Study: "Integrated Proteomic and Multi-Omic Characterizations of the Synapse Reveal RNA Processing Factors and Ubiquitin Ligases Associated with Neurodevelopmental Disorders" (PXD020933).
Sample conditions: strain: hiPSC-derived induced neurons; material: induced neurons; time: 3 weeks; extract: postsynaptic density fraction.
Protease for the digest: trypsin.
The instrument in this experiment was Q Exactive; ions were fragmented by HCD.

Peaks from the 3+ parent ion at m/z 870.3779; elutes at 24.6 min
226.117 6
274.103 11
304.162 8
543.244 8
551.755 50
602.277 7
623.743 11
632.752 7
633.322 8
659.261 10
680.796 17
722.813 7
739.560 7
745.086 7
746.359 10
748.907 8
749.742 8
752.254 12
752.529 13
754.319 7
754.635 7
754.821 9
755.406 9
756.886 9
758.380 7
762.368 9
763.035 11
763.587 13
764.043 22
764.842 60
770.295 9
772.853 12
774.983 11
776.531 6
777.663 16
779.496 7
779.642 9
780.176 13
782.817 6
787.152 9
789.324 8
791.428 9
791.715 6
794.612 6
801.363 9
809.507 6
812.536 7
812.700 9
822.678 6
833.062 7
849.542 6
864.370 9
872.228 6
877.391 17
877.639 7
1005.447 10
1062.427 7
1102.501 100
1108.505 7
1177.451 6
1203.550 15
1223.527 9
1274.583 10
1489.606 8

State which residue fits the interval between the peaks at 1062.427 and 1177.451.
With a residue mass of 115.027, aspartate (D) matches the gap of 115.024.

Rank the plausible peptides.
SADAGSQKDSDDSAATPQDETVEER
Posterior probability: 99%

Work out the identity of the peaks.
{"304.162": "y2", "633.322": "y5", "762.368": "y6", "877.391": "y7", "1005.447": "y8", "1102.501": "y9", "551.755": "y9²⁺", "1203.550": "y10", "602.277": "y10²⁺", "1274.583": "y11", "274.103": "b3", "1062.427": "b11", "1177.451": "b12", "632.752": "b13²⁺", "754.319": "b16²⁺", "543.244": "y9-NH3²⁺", "623.743": "b13-H2O²⁺", "659.261": "b14-H2O²⁺", "1489.606": "b16-H2O", "864.370": "prec-H2O³⁺", "226.117": "int PQ", "754.821": "b16²⁺ iso1"}